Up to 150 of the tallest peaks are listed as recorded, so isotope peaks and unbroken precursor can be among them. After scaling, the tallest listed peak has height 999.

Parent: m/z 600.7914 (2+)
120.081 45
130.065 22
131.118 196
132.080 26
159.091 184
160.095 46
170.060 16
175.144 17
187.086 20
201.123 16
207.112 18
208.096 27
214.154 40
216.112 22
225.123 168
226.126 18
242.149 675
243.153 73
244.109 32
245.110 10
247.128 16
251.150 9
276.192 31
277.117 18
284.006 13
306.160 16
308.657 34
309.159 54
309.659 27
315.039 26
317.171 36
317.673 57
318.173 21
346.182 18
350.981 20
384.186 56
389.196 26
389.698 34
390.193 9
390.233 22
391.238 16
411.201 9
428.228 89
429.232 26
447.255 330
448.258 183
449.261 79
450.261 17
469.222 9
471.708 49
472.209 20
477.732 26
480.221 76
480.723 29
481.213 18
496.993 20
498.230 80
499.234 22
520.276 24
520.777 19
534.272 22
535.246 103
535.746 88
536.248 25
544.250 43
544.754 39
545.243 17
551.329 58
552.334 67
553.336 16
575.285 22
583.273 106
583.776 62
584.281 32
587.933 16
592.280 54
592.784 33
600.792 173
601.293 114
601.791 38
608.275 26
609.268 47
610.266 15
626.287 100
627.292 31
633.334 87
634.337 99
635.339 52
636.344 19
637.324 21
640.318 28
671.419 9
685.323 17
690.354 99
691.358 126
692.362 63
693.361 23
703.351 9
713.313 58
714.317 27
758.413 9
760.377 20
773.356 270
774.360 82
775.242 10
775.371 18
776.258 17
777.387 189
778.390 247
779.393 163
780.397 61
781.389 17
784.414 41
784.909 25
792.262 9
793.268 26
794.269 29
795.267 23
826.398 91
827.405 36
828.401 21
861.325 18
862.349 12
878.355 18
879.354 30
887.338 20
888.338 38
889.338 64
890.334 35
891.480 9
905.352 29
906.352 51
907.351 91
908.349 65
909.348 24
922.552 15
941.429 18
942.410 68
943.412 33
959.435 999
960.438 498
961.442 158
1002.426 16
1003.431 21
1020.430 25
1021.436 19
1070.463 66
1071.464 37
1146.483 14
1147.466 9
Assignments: 247.128 -> y2 +LD, 384.186 -> y3 +H, 498.230 -> y4 +N, 626.287 -> y5 +Q, 773.356 -> y6 +F, 959.435 -> y7 +W, 480.221 -> y7++, 544.250 -> y8++ +Q, 242.149 -> b2 +LQ, 428.228 -> b3 +W, 703.351 -> b5 +FQ, 477.732 -> b7++ +NH, 534.272 -> b8++ +L, 608.275 -> y5-H2O, 941.429 -> y7-H2O, 942.410 -> y7-NH3, 471.708 -> y7-NH3++, 1070.463 -> y8-NH3, 535.246 -> y8-H2O++, 225.123 -> b2-NH3, 411.201 -> b3-NH3, 469.222 -> b7-NH3++, 214.154 -> a2, 592.280 -> precursor-NH3++, 600.792 -> precursor++, 251.150 -> HL internal, 120.081 -> immonium F, 159.091 -> immonium W, 160.095 -> immonium W isotope, 226.126 -> b2-NH3 isotope, 243.153 -> b2 isotope, 429.232 -> b3 isotope, 472.209 -> y7-NH3++ isotope, 480.723 -> y7++ isotope, 499.234 -> y4 isotope, 535.746 -> y8-H2O++ isotope, 536.248 -> y8-H2O++ 2nd isotope, 544.754 -> y8++ isotope, 592.784 -> precursor-NH3++ isotope, 601.293 -> precursor++ isotope, 601.791 -> precursor++ 2nd isotope, 627.292 -> y5 isotope, 774.360 -> y6 isotope, 943.412 -> y7-NH3 isotope, 960.438 -> y7 isotope, 961.442 -> y7 2nd isotope, 1071.464 -> y8-NH3 isotope
Peptide call: LQWFQNHLD, 99%
Calculated monoisotopic mass: 1199.5724 Da
Precursor error: -3.4 ppm
From protein: Translation machinery-associated protein 16 (TMA16, Q96EY4)
Residues: 55-63
Organism: Homo sapiens

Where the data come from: The sample derives from Homo sapiens. How were the ions fragmented? By HCD.